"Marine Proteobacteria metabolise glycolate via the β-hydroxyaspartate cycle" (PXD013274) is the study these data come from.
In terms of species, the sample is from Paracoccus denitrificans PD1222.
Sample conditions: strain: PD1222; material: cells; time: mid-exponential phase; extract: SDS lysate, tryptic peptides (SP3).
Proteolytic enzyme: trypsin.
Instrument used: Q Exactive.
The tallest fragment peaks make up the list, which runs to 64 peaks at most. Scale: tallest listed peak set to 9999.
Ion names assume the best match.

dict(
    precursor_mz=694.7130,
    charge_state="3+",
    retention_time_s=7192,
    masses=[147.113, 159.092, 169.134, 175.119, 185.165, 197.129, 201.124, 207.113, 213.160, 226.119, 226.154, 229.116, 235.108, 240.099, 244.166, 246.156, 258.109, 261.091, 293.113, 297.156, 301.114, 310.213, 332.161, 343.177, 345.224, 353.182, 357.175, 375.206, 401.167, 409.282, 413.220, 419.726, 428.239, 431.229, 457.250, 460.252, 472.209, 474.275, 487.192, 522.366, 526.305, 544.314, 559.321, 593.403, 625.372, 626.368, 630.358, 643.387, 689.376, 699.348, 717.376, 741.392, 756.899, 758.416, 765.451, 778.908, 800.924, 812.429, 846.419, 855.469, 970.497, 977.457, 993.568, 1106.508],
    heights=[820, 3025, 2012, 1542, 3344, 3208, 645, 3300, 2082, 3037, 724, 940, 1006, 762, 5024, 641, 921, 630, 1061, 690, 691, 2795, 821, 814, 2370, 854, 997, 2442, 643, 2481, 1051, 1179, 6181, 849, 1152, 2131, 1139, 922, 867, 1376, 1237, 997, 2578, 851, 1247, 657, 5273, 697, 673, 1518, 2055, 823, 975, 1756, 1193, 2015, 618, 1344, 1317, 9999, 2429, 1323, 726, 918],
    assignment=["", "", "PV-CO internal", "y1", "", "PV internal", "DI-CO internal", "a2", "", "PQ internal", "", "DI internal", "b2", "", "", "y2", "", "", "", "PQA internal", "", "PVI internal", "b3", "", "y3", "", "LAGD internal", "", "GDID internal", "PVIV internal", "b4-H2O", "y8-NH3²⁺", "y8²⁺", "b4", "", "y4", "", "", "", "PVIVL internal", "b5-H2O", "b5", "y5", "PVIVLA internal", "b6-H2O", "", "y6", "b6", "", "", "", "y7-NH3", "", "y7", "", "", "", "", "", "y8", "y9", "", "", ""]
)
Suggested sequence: SFPVIVLAGDIDPQAVDVAR
Confidence in the match: almost certain
Elemental formula: C94H152N24O29; Precursor error: +0.7 ppm; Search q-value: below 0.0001; Organism: Paracoccus denitrificans; Precursor neutral mass: 2081.117 Da; Residues the ladder does not order: S1-F2, L7-I11
Probably co-isolated: IVWDGQIYEMEGWVMPK/3 at m/z 694.33, with y1 = 147.113, b2 = 213.160, y2 = 244.166, y3 = 375.206, y4 = 474.275, b6 = 699.348, y6 = 717.376, b7 = 812.429, y7 = 846.419, y8 = 977.457, y9 = 1106.508